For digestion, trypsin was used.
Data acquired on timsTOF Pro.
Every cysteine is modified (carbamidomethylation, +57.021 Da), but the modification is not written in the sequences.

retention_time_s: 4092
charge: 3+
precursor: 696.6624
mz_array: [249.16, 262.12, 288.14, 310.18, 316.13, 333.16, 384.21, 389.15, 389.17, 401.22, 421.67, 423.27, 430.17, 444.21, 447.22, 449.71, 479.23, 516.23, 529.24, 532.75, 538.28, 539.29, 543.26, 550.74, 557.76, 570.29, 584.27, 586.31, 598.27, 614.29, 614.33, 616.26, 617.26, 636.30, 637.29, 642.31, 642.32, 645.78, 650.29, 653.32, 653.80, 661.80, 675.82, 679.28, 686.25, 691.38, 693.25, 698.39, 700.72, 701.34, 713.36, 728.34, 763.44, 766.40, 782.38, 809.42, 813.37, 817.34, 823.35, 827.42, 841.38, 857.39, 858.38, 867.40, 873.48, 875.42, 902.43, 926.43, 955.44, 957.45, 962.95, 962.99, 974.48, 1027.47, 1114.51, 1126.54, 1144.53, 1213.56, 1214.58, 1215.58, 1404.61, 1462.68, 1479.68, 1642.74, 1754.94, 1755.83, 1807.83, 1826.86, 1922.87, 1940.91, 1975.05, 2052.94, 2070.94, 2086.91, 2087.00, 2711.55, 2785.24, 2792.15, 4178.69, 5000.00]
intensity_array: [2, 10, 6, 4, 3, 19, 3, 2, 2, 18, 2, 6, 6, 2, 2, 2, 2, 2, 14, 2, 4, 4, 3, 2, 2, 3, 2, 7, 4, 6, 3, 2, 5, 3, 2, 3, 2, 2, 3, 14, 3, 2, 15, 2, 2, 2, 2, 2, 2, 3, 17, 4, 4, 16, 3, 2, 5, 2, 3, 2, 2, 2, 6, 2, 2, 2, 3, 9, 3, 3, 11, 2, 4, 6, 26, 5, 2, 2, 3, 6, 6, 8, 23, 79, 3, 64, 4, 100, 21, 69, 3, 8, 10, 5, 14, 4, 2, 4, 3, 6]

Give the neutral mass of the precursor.
2086.965 Da, found by subtracting 1.00728 from the m/z and multiplying the difference by 3.

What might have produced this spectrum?
1. FNALYEHVSTCIDDIYK, probability 0.99

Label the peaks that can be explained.
262.12 is b2 | 310.18 is y2 | 316.13 is b3-NH3 | 333.16 is b3 | 423.27 is y3 | 430.17 is YEH internal | 479.23 is b8-NH3 2+ | 529.24 is YEHV internal | 538.28 is y4 | 543.26 is LYEH internal | 557.76 is y9 2+ | 636.30 is y5-NH3 | 653.32 is y5 | 661.80 is b11 2+ | 675.82 is y11 2+ | 766.40 is y6 | 813.37 is y13-NH3 2+ | 857.39 is b7-H2O | 858.38 is b7-NH3 | 875.42 is b7 | 926.43 is y7 | 957.45 is b8-NH3 | 974.48 is b8 | 1027.47 is y8 | 1114.51 is y9 | 1144.53 is b10-H2O | 1213.56 is y10 | 1462.68 is y12-NH3 | 1479.68 is y12 | 1642.74 is y13 | 1755.83 is y14 | 1826.86 is y15 | 1922.87 is y16-H2O | 1940.91 is y16

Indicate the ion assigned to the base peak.
The signal at m/z 1826.86 is annotated y15: the last 15 residues (ALYEHVSTCIDDIYK), charge 1+.

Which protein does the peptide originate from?
Structural maintenance of chromosomes protein (EDS130_LOCUS5709, A0A813SWH6, Adineta ricciae), residues 1104 to 1120; the same sequence is also encoded elsewhere (other genes: 2).

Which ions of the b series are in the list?
b2, b3, b7, b8 and b11.

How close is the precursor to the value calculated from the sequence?
We calculate m/z 696.6629, so the error is -0.8 ppm.